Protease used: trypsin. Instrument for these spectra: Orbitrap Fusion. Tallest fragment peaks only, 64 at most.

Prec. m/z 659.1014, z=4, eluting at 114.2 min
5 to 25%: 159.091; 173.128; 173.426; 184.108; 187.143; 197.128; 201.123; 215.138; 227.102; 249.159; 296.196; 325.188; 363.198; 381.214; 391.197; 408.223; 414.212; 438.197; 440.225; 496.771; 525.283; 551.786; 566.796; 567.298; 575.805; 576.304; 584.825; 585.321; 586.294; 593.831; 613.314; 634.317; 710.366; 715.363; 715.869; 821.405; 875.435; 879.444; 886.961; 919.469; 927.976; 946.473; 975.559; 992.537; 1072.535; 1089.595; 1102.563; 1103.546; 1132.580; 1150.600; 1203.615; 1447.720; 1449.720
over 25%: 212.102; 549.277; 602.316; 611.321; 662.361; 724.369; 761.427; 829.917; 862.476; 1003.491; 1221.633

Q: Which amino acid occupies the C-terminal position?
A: R (arginine).

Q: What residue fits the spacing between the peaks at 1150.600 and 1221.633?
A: Gap: 71.033 | Match: alanine (A) | Residue mass: 71.037

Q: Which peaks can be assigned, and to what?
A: 363.198: y3, 549.277: y4, 662.361: y5, 761.427: y6, 381.214: y6²⁺, 862.476: y7, 975.559: y8, 1089.595: y9, 593.831: y10²⁺, 414.212: b3, 879.444: b7, 440.225: b7²⁺, 992.537: b8, 496.771: b8²⁺, 525.283: b9²⁺, 1150.600: b10, 575.805: b10²⁺, 1221.633: b11, 611.321: b11²⁺, 1447.720: b13, 724.369: b13²⁺, 829.917: b15²⁺, 584.825: y10-H2O²⁺, 585.321: y10-NH3²⁺, 1132.580: b10-H2O, 566.796: b10-H2O²⁺, 1203.615: b11-H2O, 602.316: b11-H2O²⁺, 715.363: b13-H2O²⁺, 821.405: b15-NH3²⁺, 927.976: b17-H2O²⁺, 249.159: a2, 173.128: internal TV-CO, 184.108: internal PN-CO, 187.143: internal TL-CO, 197.128: internal TL-H2O, 201.123: internal TV, 212.102: internal PN, 215.138: internal TL, 227.102: internal PE, 325.188: internal PNL, 438.197: internal PEPN, 159.091: imm(W), 567.298: b10-H2O²⁺ isotope, 576.304: b10²⁺ isotope, 715.869: b13-H2O²⁺ isotope

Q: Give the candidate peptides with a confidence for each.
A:
#1 YLHTLHNLGTAPEPNLTVLWSTR | 99%

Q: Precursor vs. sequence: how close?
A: Theoretical m/z 659.1013; mass error +0.1 ppm.

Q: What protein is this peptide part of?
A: Formate acetyltransferase (pflB, A0AA41K558, Enterocloster citroniae), residues 345 to 367; number of other genes with the same peptide: 1.